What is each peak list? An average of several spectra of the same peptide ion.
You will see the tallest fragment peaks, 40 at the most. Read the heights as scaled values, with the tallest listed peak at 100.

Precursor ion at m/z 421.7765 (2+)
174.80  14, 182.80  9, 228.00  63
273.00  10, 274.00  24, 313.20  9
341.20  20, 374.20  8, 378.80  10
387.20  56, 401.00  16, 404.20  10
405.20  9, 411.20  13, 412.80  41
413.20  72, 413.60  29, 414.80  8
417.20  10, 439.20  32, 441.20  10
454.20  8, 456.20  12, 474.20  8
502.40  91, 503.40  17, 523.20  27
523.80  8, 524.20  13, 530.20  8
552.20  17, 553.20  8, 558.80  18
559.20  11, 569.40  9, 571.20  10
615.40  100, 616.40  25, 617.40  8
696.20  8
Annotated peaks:
y2 +VR	274.00
y3 +I	387.20
y4 +D	502.40
y5 +L	615.40
b2 +KV	228.00
b3 +L	341.20
b4 +D	456.20
b5 +I	569.40
y6-18	696.20
b4-17	439.20
b5-17	552.20
a3	313.20
precursor-18^2	412.80
y4 iso1	503.40
b5-17 iso1	553.20
y5 iso1	616.40
Leading candidate: KVLDIVR
Estimated probability: 95%
Competing matches: none found
Modified residues: none | Elemental formula: C38H71N11O10 | Calculated monoisotopic mass: 841.5385 Da

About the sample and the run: The sample originates from Danio rerio. The peptide ions were fragmented by CID. MS2 resolution: low (0.5 m/z tolerance).